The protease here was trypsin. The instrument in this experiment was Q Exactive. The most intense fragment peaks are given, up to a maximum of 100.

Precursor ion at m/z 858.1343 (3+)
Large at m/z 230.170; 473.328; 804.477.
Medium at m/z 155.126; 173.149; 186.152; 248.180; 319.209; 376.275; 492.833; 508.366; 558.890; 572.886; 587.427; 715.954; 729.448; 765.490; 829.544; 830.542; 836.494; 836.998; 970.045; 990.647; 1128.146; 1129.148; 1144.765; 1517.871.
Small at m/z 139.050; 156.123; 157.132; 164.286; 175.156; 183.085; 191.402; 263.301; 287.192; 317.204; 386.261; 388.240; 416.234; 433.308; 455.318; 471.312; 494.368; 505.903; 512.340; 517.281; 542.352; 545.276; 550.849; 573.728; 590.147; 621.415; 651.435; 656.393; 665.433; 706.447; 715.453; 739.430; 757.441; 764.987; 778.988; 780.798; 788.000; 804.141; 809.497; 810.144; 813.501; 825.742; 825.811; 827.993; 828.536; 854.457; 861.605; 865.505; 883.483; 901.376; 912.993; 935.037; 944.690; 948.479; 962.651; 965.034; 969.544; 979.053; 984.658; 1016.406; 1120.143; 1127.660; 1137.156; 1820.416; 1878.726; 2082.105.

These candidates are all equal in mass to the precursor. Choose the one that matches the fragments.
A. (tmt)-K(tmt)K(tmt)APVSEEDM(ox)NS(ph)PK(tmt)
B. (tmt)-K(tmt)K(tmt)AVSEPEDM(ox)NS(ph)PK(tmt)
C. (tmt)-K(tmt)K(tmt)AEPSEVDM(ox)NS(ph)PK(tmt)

C

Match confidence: 0.99
Peak labels:
- 376.28: y1
- 473.33: y2
- 587.43: b1
- 944.69: b2
- 508.37: b3^2+
- 1144.77: b4
- 572.89: b4^2+
- 621.42: b5^2+
- 729.45: b7^2+
- 778.99: b8^2+
- 836.49: b9^2+
- 455.32: y2-H2O
- 542.35: y3-H3PO4
- 656.39: y4-H3PO4
- 827.99: b9-NH3^2+
- 230.17: cleaved tag
- 837.00: b9^2+ M+1